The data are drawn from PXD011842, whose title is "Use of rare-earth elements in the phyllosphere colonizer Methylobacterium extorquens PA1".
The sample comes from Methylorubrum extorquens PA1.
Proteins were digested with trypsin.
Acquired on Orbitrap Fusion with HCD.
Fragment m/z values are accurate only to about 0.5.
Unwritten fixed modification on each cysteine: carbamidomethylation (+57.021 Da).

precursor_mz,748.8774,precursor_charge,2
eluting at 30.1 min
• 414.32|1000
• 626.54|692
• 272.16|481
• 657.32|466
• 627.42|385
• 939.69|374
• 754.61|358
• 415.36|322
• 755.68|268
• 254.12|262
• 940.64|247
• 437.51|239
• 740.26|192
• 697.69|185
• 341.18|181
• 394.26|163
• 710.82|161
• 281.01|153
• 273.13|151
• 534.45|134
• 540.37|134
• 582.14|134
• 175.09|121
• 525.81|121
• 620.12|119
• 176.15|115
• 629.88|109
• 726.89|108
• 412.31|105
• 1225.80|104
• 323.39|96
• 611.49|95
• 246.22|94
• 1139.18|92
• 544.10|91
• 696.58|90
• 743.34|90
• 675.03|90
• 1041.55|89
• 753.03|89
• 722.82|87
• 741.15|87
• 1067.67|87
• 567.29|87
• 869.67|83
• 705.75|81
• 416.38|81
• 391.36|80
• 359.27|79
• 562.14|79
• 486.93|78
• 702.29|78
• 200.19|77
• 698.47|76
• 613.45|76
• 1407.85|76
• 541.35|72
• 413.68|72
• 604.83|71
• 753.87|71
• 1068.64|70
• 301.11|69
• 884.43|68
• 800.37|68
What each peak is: y1 at 175.09; y2 at 246.22; y4 at 414.32; y6 at 626.54; y7 at 697.69; y8 at 754.61; y10 at 939.69; y11 at 1067.67; y11++ at 534.45; y13 at 1225.80; y13++ at 613.45; b3 at 272.16; b4 at 359.27; b8 at 743.34; b9 at 800.37; y15-H2O at 1407.85; b4-H2O at 341.18; b5-H2O at 412.31; b6-H2O at 540.37; prec-H2O++ at 740.26; y4 13C at 415.36; y10 13C at 940.64; y11 13C at 1068.64
Call: ASISAQGQGAPDPAAR (confidence 99%)
Modified residues: none | Elemental formula: C61H101N21O23 | Monoisotopic mass: 1495.7379 Da | Mass error: +1.6 ppm | Explained intensity: 51% | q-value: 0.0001 | Observed mass: 1495.740 Da